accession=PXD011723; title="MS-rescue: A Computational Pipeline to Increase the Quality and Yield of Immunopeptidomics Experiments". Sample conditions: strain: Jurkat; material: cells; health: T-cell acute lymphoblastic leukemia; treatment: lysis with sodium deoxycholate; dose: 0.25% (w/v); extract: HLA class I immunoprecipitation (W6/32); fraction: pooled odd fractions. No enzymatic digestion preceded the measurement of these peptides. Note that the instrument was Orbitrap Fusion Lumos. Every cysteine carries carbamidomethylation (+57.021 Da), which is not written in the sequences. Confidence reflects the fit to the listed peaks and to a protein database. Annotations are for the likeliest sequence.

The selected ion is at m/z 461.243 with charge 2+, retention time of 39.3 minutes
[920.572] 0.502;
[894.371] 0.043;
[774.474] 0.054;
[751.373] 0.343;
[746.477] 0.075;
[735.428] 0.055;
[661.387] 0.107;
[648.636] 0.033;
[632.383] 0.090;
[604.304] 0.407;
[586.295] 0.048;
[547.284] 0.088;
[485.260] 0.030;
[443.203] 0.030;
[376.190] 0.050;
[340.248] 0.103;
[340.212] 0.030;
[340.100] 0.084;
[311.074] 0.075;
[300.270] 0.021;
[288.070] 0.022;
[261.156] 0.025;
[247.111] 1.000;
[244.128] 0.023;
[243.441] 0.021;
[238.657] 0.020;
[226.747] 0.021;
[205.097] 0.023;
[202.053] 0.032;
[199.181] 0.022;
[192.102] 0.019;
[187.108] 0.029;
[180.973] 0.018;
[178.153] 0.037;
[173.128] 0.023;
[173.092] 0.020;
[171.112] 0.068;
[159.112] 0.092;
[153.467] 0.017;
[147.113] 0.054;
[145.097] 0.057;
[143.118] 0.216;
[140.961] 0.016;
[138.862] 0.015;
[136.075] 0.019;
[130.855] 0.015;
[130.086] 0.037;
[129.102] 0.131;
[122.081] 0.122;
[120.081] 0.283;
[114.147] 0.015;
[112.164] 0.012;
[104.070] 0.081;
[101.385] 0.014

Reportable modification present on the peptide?
No, none to report.

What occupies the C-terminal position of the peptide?
Lysine, K.

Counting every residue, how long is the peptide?
A total of 9 residues.

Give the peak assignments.
- 147.113: y1
- 261.156: y2
- 547.284: y5
- 604.304: y6
- 751.373: y7
- 376.190: y7 2+
- 171.112: b2
- 129.102: y1-H2O
- 130.086: y1-NH3
- 244.128: y2-NH3
- 586.295: y6-H2O
- 143.118: a2
- 120.081: immonium F

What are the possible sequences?
GLFGGTQNK (high)